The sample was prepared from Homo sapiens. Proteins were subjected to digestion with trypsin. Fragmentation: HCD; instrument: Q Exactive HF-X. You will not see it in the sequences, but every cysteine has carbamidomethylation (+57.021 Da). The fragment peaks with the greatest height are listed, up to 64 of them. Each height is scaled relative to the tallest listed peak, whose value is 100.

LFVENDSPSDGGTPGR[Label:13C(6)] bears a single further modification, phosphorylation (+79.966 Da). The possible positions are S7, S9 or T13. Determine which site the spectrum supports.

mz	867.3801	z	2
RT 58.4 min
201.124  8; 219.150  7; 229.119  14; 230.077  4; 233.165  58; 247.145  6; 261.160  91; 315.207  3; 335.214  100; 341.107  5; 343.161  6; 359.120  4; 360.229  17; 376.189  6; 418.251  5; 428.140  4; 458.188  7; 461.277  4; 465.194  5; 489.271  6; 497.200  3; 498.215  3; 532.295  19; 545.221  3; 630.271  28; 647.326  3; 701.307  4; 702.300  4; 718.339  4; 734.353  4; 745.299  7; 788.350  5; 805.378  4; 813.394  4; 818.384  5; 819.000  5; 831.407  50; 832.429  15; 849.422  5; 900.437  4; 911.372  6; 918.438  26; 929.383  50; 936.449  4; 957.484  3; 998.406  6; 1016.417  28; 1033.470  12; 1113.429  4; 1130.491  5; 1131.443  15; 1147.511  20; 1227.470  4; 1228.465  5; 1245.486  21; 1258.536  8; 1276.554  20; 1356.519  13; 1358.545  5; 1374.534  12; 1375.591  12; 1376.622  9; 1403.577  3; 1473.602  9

The peptide is LFVENDSPSDGGT[Phospho]PGR[Label:13C(6)]; the site is T13. y6 at 630.271 and y7 at 745.299 can be explained by T13 but not by S9. A fit to y6 at 630.271, y7 at 745.299 and y9 at 929.383 is obtained with T13 and not with S7.

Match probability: 0.99
Annotation:
m/z 201.124: internal-VE-28
m/z 219.150: internal-FV-28
m/z 229.119: internal-VE
m/z 230.077: internal-ND
m/z 233.165: a2
m/z 247.145: internal-FV
m/z 261.160: b2
m/z 335.214: y3
m/z 341.107: internal-END-18
m/z 343.161: internal-VEN
m/z 359.120: internal-END
m/z 360.229: b3
m/z 376.189: internal-FVE
m/z 418.251: y4-98
m/z 458.188: internal-VEND
m/z 461.277: a4
m/z 465.194: y9^2
m/z 489.271: b4
m/z 498.215: y4-18
m/z 532.295: y6-98
m/z 630.271: y6
m/z 647.326: y7-98
m/z 718.339: b6
m/z 734.353: y8-98
m/z 745.299: y7
m/z 788.350: b7-17
m/z 805.378: b7
m/z 818.384: prec-98^2
m/z 831.407: y9-98
m/z 911.372: y9-18
m/z 918.438: y10-98
m/z 929.383: y9
m/z 998.406: y10-18
m/z 1016.417: y10
m/z 1033.470: y11-98
m/z 1113.429: y11-18
m/z 1131.443: y11
m/z 1147.511: y12-98
m/z 1227.470: y12-18
m/z 1228.465: y12-17
m/z 1245.486: y12
m/z 1276.554: y13-98
m/z 1356.519: y13-18
m/z 1374.534: y13
m/z 1473.602: y14